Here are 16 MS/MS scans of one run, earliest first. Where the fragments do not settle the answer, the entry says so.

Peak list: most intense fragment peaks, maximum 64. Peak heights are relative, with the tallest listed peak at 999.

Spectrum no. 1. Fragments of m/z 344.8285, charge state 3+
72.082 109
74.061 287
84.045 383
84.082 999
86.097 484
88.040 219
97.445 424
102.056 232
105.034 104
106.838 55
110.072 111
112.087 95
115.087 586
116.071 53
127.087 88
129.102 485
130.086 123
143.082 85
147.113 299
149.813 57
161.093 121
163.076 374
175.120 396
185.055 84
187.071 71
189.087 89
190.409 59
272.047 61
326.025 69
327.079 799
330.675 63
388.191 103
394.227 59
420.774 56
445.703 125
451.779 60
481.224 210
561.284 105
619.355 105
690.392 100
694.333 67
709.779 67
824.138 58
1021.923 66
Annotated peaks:
84.045,imm(E-18)
88.040,imm(D)
102.056,imm(E)
112.087,imm(R-17)
115.087,a2
143.082,b2
175.120,y1
330.675,y5^2+
388.191,y6^2+
445.703,y7^2+
481.224,y8^2+
Best candidate: AADDAERER
P(correct): 99%
Other candidates: none in contention
Elemental formula: C39H65N15O18; Calculated monoisotopic mass: 1031.4632 Da; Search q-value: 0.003; Precursor neutral mass: 1031.464 Da

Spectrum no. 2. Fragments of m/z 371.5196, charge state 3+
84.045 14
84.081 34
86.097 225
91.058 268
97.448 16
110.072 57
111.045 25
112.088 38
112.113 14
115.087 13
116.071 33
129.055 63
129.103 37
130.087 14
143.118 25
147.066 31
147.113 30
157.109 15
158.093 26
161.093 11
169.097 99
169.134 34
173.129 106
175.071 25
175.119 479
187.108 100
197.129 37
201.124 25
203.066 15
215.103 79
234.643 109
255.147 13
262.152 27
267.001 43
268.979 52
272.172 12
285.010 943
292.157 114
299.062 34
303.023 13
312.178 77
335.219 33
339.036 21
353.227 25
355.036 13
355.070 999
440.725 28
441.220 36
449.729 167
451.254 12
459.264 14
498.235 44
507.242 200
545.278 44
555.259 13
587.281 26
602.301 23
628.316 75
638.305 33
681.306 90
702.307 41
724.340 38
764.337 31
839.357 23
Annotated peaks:
86.097,imm(L/I)
110.072,imm(H)
112.088,imm(R-17)
157.109,y1-18
158.093,y1-17
175.119,y1
187.108,a2
215.103,b2
234.643,y3^2+
292.157,y4^2+
312.178,y2
440.725,y7-18^2+
441.220,y7-17^2+
449.729,y7^2+
451.254,y3-17
498.235,y8-18^2+
507.242,y8^2+
681.306,y5-17
Best candidate: VDSIDDRHR
P(correct): 99%
Other candidates: none in contention
Elemental formula: C44H73N17O17; Calculated monoisotopic mass: 1111.5370 Da; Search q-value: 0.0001; Precursor neutral mass: 1111.537 Da

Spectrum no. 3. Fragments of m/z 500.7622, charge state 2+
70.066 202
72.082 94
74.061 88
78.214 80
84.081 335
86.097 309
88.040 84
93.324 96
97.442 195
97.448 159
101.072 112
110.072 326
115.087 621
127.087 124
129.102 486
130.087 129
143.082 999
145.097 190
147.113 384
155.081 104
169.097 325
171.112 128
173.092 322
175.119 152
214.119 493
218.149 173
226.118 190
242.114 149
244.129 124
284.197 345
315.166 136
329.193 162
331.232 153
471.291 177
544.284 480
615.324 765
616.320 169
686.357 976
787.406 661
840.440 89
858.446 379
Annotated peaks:
70.066,imm(P)
74.061,imm(T)
115.087,a2
127.087,internal-GP-28
143.082,b2
145.097,internal-AT-28
155.081,internal-GP
173.092,internal-AT
175.119,y1
214.119,b3
226.118,internal-AAT-18
244.129,internal-AAT
315.166,b4
329.193,y3
544.284,y5
615.324,y6
686.357,y7
787.406,y8
840.440,y9-18
858.446,y9
Best candidate: AAATAANTGPR
P(correct): 99%
Other candidates: none in contention
Elemental formula: C40H69N15O15; Calculated monoisotopic mass: 999.5098 Da; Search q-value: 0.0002; Precursor neutral mass: 999.510 Da

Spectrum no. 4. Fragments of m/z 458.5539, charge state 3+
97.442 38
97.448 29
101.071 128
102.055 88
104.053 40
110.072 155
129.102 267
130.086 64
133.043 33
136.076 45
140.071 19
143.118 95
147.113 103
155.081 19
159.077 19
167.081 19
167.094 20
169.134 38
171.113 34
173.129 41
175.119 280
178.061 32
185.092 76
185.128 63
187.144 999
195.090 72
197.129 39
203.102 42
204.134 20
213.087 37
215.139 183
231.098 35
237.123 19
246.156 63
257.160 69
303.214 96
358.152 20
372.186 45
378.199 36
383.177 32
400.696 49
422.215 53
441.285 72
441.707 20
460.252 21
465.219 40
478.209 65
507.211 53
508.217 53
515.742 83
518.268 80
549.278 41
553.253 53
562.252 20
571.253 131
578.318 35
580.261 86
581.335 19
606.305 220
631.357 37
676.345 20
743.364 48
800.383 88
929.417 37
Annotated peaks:
102.055,imm(E)
104.053,imm(M)
110.072,imm(H)
129.102,y1-18
130.086,y1-17
147.113,y1
187.144,a2
197.129,b2-18
203.102,internal-ET-28
213.087,internal-ET-18
215.139,b2
231.098,internal-ET
303.214,y2
372.186,y6^2+
400.696,y7^2+
465.219,y8^2+
515.742,y9^2+
549.278,y4
571.253,y10-18^2+
580.261,y10^2+
606.305,y5
743.364,y6
800.383,y7
929.417,y8
Best candidate: TLETEGHGMDRK
P(correct): 99%
Other candidates: none in contention
Elemental formula: C55H92N18O21S; Calculated monoisotopic mass: 1372.6405 Da; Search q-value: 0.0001; Precursor neutral mass: 1372.640 Da

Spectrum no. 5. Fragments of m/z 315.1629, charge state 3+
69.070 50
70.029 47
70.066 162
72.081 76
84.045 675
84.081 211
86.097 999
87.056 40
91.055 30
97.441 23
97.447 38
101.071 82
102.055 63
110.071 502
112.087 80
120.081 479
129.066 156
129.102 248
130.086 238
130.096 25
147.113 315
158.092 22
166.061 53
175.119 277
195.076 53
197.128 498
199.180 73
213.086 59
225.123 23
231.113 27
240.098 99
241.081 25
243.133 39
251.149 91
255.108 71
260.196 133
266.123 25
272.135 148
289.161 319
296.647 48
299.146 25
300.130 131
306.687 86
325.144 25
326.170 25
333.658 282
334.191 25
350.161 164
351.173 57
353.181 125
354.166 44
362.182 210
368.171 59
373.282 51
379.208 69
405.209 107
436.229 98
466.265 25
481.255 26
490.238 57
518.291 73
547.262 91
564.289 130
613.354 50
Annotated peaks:
84.045,imm(E-18)
86.097,imm(L/I)
87.056,imm(N)
101.071,imm(Q)
102.055,a1
110.071,imm(H)
112.087,imm(R-17)
120.081,imm(F)
158.092,y1-17
175.119,y1
225.123,b2-18
243.133,b2
251.149,internal-IH
266.123,internal-HQ
272.135,y2-17
289.161,y2
351.173,y5^2+
362.182,b3-18
379.208,internal-IHQ
436.229,y3
490.238,b4-18
547.262,y4-17
564.289,y4
Best candidate: EIHQFNR
P(correct): 99%
Other candidates: none in contention
Elemental formula: C41H62N14O12; Calculated monoisotopic mass: 942.4672 Da; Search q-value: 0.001; Precursor neutral mass: 942.467 Da

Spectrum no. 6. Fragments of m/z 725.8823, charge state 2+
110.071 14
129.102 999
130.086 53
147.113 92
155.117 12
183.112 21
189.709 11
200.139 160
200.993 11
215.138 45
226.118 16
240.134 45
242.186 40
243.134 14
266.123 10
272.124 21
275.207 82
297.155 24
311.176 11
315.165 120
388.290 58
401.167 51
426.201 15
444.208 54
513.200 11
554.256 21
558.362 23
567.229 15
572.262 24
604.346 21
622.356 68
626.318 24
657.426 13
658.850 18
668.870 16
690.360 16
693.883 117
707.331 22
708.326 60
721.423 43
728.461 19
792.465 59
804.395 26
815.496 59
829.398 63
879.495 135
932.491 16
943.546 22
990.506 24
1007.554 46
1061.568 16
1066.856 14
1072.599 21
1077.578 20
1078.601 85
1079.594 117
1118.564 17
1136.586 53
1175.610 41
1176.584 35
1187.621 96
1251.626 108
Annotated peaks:
129.102,y1-18
130.086,y1-17
147.113,y1
183.112,b2-17
200.139,b2
275.207,y2
297.155,b3-18
315.165,b3
388.290,y3
426.201,b4-18
444.208,b4
554.256,b5-18
558.362,y5-64
572.262,b5
604.346,y5-18
622.356,y5
626.318,y11^2+
657.426,y6-64
690.360,y12^2+
693.883,precursor-64^2+
721.423,y6
728.461,y7-64
792.465,y7
815.496,y8-64
829.398,b8
879.495,y8
1007.554,y9
1072.599,y10-64
1136.586,y10
1187.621,y11-64
1251.626,y11
Best candidate: AKDEQSAVSM[+15.9949]LKK
P(correct): 99%
Other candidates: none in contention
Elemental formula: C60H107N17O22S; Calculated monoisotopic mass: 1449.7497 Da; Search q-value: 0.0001; Precursor neutral mass: 1449.750 Da

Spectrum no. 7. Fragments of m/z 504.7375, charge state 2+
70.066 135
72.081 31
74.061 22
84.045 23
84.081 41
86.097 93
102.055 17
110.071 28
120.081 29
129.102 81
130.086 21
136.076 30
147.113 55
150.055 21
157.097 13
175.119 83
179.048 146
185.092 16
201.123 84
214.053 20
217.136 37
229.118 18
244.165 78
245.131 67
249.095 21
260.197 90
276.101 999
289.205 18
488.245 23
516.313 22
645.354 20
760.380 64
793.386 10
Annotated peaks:
72.081,imm(V)
74.061,a1
84.045,imm(E-18)
86.097,imm(L/I)
102.055,imm(E)
175.119,y1
185.092,b2-64
516.313,y4
645.354,y5
760.380,y6
Best candidate: TM[+15.9949]DEVIER
P(correct): 90%
Other candidates: none in contention
Elemental formula: C40H69N11O17S; Calculated monoisotopic mass: 1007.4594 Da; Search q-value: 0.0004; Precursor neutral mass: 1007.460 Da

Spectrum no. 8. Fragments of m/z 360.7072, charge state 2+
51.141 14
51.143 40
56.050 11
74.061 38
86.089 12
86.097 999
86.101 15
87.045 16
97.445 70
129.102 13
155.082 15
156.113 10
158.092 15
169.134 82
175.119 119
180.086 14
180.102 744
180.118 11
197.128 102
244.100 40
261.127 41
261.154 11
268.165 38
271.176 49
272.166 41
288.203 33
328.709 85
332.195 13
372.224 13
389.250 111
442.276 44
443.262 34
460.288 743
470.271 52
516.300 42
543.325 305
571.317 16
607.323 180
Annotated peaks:
86.097,imm(L/I)
129.102,y1-18
197.128,b2-64
261.127,b2
328.709,precursor-64^2+
443.262,y5-17
460.288,y5
543.325,y6-64
607.323,y6
Best candidate: LM[+15.9949]GAGKK
P(correct): 75%
Other candidates: none in contention
Precursor neutral mass: 719.400 Da

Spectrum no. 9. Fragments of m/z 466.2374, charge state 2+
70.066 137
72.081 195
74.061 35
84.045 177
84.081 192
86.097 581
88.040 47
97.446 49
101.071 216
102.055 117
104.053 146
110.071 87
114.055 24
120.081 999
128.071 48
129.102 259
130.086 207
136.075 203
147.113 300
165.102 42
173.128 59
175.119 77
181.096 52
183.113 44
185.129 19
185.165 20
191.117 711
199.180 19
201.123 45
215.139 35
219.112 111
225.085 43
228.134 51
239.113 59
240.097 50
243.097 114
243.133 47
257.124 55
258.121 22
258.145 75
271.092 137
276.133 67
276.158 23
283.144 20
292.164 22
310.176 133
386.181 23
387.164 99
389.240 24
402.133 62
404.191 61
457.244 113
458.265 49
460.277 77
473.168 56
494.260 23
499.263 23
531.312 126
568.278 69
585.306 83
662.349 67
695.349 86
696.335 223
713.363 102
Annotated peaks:
84.045,imm(Q-17)
84.081,imm(K-17)
101.071,imm(Q)
120.081,imm(F)
129.102,y1-18
130.086,y1-17
136.075,imm(Y)
147.113,y1
191.117,a2
219.112,b2
257.124,internal-QQ
276.133,internal-FQ
292.164,y2-18
310.176,y2
404.191,internal-FQQ
457.244,y3
568.278,y4-17
585.306,y4
696.335,y5-17
713.363,y5
Best candidate: AFQQFYK
P(correct): 99%
Other candidates: none in contention
Elemental formula: C46H62N10O11; Calculated monoisotopic mass: 930.4600 Da; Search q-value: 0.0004; Precursor neutral mass: 930.460 Da

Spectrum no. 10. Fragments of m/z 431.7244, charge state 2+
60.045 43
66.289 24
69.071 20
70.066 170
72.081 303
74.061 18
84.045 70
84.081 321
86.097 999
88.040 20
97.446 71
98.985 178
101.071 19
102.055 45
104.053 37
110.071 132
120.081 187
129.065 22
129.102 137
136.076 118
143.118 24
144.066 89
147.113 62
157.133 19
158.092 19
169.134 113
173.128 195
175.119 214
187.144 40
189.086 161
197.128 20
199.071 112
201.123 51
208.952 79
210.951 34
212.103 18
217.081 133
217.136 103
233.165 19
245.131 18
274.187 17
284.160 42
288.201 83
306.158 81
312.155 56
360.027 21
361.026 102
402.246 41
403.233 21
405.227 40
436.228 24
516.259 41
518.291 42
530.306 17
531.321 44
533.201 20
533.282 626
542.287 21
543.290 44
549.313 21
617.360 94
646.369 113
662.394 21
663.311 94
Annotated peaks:
70.066,imm(P)
74.061,imm(T)
86.097,imm(L/I)
88.040,a1
120.081,imm(F)
158.092,y1-17
175.119,y1
189.086,a2
199.071,b2-18
212.103,internal-PN
217.081,b2
312.155,b3-18
436.228,y3
516.259,y4-17
533.282,y4
646.369,y5
Best candidate: DTLPNFR
P(correct): 55%
Other candidates: none in contention
Precursor neutral mass: 861.434 Da

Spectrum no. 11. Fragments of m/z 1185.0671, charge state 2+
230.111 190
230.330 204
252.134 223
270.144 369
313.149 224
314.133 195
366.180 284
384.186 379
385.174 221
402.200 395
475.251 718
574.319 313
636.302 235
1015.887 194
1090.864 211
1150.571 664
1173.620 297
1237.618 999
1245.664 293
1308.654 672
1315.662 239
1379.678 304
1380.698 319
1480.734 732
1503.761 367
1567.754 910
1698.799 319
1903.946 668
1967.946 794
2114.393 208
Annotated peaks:
230.111,b2
252.134,internal-TAP-18
270.144,internal-TAP
313.149,b3-18
314.133,b3-17
384.186,b4-18
385.174,b4-17
402.200,b4
475.251,y4
574.319,y5
1150.571,y11
1237.618,y12
1308.654,y13
1379.678,y14
1480.734,y15
1503.761,y16-64
1567.754,y16
1698.799,y17
1903.946,y20-64
1967.946,y20
Best candidate: QTTAPATMSTAASGTTM[+15.9949]GLVEQAK
P(correct): 90%
Other candidates: none in contention
Elemental formula: C96H165N27O38S2; Calculated monoisotopic mass: 2368.1250 Da; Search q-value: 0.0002; Precursor neutral mass: 2368.120 Da

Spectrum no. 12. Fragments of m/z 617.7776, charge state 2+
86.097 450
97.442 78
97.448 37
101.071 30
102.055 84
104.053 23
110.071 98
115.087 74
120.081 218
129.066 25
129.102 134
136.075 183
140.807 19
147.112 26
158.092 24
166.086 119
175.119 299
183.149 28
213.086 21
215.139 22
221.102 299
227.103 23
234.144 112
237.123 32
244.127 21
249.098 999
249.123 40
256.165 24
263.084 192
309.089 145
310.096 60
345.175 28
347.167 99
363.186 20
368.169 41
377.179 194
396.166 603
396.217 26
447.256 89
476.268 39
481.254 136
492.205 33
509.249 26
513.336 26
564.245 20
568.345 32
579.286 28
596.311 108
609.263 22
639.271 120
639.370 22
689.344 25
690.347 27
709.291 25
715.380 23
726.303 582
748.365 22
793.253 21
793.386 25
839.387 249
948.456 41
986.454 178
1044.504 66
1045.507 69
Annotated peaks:
86.097,imm(L/I)
101.071,imm(Q)
110.071,imm(H)
120.081,imm(F)
158.092,y1-17
175.119,y1
221.102,a2
249.098,b2
368.169,a3
377.179,y3
396.166,b3
481.254,a4
492.205,y4
509.249,b4
609.263,precursor-17^2+
639.271,y5
726.303,y6
839.387,y7
986.454,y8
Best candidate: [-17.0265]-QHFISFDSDR
P(correct): 99%
Other candidates: none in contention
Elemental formula: C55H75N15O18; Calculated monoisotopic mass: 1233.5415 Da; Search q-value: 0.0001; Precursor neutral mass: 1233.541 Da

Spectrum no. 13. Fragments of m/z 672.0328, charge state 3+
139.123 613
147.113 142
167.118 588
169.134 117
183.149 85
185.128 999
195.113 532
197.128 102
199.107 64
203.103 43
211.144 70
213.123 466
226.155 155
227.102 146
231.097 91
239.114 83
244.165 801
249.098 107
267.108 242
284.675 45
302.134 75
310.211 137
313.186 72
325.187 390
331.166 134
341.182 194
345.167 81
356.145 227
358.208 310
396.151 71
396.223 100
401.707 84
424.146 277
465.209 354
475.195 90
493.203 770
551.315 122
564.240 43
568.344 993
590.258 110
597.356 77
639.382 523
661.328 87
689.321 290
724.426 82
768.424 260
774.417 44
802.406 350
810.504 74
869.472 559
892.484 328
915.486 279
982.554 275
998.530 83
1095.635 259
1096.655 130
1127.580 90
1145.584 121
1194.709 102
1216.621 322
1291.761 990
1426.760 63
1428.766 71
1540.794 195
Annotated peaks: -
Best candidate: no confident match
Precursor neutral mass: 2013.077 Da

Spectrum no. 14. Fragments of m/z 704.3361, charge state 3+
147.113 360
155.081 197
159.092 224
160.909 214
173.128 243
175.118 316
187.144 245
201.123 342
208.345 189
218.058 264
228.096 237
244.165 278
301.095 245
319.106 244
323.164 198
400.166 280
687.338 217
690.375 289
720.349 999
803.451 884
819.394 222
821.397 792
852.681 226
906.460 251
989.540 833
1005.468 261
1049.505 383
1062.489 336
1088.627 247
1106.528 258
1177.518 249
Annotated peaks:
175.118,y1
687.338,y6-17
720.349,b6
821.397,b7
1005.468,y9
1049.505,b9
1062.489,y10
1106.528,b10
1177.518,y11
Best candidate: RFGMLDTIDGPGM[+15.9949]EDTALR
P(correct): 90%
Other candidates: none in contention
Elemental formula: C88H143N25O31S2; Calculated monoisotopic mass: 2109.9823 Da; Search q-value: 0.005; Precursor neutral mass: 2109.986 Da

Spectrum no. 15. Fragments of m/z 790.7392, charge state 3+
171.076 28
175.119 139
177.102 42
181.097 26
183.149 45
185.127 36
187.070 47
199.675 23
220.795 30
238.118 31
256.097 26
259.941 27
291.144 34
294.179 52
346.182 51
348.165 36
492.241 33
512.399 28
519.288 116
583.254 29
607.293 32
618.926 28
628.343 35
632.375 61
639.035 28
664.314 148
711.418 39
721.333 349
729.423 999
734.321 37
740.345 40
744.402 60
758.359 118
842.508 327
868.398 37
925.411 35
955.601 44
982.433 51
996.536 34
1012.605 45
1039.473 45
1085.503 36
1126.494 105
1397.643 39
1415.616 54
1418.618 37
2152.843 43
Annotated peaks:
175.119,y1
187.070,internal-EG
519.288,y5
632.375,y6
711.418,y7-18
729.423,y7
740.345,b7-18
758.359,b7
842.508,y8
955.601,y9
1012.605,y10
1085.503,b10
1415.616,b14
Best candidate: EPLSTTEPTEEGSGILPLGSVTR
P(correct): 90%
Other candidates: none in contention
Elemental formula: C101H168N26O39; Calculated monoisotopic mass: 2369.1962 Da; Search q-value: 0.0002; Precursor neutral mass: 2369.196 Da

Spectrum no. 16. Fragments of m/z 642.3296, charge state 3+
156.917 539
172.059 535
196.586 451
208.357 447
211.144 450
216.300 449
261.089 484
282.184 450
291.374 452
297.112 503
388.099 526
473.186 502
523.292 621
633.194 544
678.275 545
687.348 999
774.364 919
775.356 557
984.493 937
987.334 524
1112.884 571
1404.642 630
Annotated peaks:
523.292,b5
687.348,y7
774.364,y8
984.493,y10
Best candidate: [-17.0265]-QLANITM[+15.9949]GLPLSPAADSAR
P(correct): 60%
Other candidates: none in contention
Precursor neutral mass: 1923.967 Da

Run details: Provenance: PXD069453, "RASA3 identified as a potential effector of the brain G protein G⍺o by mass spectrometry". Sample species: Mus musculus. The study asks whether activated Gαo directly binds effector proteins in the brain. Gαo complexes were immunopurified from mouse brain lysates pretreated with GDP or GTPγS, with control IgG immunoprecipitations as negative controls, in triplicate, and analysed by LC-MS/MS to find proteins enriched with active Gαo. Experimental condition: material: whole brain lysate immunoprecipitate; treatment: control IgG IP; extract: gel plug in-gel tryptic digest. Enzyme: trypsin. Spectra were recorded on Q Exactive Plus using HCD fragmentation.